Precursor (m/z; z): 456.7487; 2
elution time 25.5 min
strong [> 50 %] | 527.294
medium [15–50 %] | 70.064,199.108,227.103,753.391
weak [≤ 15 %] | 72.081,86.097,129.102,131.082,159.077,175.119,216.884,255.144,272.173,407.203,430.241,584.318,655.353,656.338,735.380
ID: SAVAGTGPPR, high, 99%
Mods: none
Elemental formula: C38H65N13O13
Error: +0.4 ppm
Bond coverage: 6 of 9
Protein's organism: Homo sapiens
Observed mass: 911.483 Da
Residues the ladder does not order: S1-A2, T6-P8
Annotation: 70.06 imm(P) | 72.08 imm(V) | 131.08 a2 | 159.08 b2 | 175.12 y1 | 255.14 y2-NH3 | 272.17 y2 | 527.29 y5 | 584.32 y6 | 655.35 y7

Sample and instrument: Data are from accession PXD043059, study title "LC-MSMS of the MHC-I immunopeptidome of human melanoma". Sample organism: Homo sapiens. Conditions of this sample: extract: MHC class I immunoprecipitated peptides. Digestion protocol: none (no protease). Instrument = orbitrap.